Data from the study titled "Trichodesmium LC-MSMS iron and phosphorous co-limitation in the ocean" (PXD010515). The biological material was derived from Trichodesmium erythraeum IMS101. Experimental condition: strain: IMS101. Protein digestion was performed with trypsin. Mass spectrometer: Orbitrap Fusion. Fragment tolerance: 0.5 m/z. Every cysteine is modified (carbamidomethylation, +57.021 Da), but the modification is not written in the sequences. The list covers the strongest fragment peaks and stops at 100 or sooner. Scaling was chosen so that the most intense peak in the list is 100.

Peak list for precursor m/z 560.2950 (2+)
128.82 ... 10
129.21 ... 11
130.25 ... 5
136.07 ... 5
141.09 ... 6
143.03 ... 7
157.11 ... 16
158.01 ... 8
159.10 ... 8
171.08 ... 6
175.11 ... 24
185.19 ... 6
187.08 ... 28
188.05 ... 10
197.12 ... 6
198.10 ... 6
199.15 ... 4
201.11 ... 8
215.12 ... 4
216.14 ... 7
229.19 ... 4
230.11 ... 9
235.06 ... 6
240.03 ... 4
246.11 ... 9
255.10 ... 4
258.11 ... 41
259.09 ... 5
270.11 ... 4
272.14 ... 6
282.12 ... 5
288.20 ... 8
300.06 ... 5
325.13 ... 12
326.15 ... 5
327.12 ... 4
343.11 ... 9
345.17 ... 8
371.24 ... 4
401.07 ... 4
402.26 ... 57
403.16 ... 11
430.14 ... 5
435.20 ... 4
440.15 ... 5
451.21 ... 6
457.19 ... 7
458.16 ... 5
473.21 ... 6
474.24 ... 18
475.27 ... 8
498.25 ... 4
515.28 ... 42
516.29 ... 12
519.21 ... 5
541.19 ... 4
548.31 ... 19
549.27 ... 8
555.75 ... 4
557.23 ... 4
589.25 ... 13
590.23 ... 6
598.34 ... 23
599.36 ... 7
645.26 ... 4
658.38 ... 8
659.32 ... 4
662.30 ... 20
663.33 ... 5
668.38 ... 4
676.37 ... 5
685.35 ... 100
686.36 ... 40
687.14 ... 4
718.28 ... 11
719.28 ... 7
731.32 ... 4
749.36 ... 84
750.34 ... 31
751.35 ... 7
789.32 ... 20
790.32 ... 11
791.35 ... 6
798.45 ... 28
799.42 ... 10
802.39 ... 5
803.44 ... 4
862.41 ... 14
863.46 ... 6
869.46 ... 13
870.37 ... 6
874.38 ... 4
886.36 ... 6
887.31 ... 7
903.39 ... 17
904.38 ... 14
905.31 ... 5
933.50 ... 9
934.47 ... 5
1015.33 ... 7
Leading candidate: ADALSM[Oxidation]IGVAR
Certainty: 0.99
Lower-ranked matches: none
PTMs: oxidation on M6
Theoretical neutral mass: 1118.5754 Da
Explained intensity: 42%
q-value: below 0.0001
Taxon: Trichodesmium erythraeum
Labelled peaks: y1-H2O 157.11, a2 159.10, y1 175.11, b2 187.08, y2-NH3 229.19, a3 230.11, b3-H2O 240.03, y2 246.11, b3 258.11, a4 343.11, y3 345.17, b4 371.24, y4 402.26, y4 M+1 403.16, b5-H2O 440.15, y5-NH3 498.25, y5 515.28, y5 M+1 516.29, y6 662.30, y6 M+1 663.33, b7 718.28, y7-H2O 731.32, y7 749.36, y7 M+1 750.34, y8 862.41, y8 M+1 863.46, b9 874.38, y9 933.50, y9 M+1 934.47